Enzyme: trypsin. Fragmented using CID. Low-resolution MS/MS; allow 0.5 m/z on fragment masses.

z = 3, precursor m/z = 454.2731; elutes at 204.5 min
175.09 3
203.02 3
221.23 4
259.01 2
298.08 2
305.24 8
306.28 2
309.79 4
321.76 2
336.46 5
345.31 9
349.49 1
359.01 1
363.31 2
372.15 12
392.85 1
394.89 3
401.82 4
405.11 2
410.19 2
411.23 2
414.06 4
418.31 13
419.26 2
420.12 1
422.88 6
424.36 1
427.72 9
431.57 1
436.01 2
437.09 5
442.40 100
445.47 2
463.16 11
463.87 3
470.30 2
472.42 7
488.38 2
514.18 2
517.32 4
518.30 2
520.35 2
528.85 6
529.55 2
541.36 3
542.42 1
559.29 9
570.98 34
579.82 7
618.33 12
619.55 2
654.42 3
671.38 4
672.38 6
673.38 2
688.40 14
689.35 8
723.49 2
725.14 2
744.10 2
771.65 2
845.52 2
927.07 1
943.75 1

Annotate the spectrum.
570.98: y12-H2O^2, 418.31: y4, 618.33: y6, 372.15: b8^2, 463.16: b10-H2O^2, 345.31: y7^2, 559.29: b6, 305.24: y3, 472.42: b10^2, 579.82: y12^2, 528.85: b11^2, 672.38: b7, 422.88: b9^2, 401.82: y8^2, 309.79: y6^2, 671.38: y7-H2O, 517.32: y5, 203.02: b2, 541.36: b6-H2O, 175.09: a2, 363.31: b8-H2O^2, 298.08: b3-H2O, 673.38: b7 13C, 419.26: y4 13C

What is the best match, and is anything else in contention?
1) TTLTAAIATVLSAK 99%

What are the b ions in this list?
b2, b6, b7, b8, b9, b10 and b11.

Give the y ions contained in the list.
y3, y4, y5, y6, y7, y8 and y12.

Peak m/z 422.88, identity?
m/z 422.88: b9^2, the first 9 residues (TTLTAAIAT), charge 2+.

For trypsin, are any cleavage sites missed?
Zero missed sites.